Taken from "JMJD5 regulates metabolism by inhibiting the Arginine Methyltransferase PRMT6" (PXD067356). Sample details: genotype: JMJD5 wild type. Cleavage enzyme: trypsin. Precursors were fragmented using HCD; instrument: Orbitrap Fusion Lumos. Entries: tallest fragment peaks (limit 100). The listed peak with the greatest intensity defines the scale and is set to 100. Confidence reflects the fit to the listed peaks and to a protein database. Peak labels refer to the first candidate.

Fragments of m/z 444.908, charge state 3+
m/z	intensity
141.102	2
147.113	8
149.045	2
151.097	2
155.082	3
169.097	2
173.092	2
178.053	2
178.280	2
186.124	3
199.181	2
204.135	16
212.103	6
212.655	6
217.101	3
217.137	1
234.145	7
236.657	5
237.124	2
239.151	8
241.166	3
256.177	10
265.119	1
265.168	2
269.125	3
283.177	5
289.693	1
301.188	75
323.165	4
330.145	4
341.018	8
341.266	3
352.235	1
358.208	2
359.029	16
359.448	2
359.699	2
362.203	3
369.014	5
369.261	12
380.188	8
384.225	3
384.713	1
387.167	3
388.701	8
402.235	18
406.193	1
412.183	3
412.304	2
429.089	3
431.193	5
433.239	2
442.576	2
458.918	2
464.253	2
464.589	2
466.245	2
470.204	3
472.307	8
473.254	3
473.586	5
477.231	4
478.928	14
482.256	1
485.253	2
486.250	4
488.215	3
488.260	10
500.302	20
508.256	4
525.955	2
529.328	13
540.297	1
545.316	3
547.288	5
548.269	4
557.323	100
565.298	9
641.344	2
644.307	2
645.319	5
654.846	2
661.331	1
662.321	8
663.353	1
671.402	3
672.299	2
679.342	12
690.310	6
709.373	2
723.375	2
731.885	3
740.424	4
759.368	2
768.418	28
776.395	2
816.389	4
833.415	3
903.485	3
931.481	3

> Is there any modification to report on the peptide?
No.

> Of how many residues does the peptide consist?
Length: 12 residues.

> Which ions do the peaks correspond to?
y1 147.113; y2 204.135; y3 301.188; y3²⁺ 151.097; y4 402.235; y5 565.298; y6 679.342; y7 776.395; y7²⁺ 388.701; y8 833.415; b2 256.177; b3 369.261; b4 500.302; b5 557.323; b7 768.418; b7²⁺ 384.713; b8 931.481; b8²⁺ 466.245; y2-H2O 186.124; y3-H2O 283.177; y4-H2O 384.225; y5-H2O 547.288; y5-NH3 548.269; y6-H2O 661.331; y6-NH3 662.321; y7-NH3 759.368; y7-NH3²⁺ 380.188; y8-NH3 816.389; b2-NH3 239.151; b3-NH3 352.235; b5-NH3 540.297; b9-NH3²⁺ 508.256; a3 341.266; a4 472.307; a5 529.328; a7 740.424; a8 903.485; int GP 155.082; int PN 212.103; int YT-CO 237.124; int YT 265.119; int GPN 269.125

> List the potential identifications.
1. VRIMGPNYTPGK (firm)

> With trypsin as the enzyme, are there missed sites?
Missed cleavage count: 1; located after R2.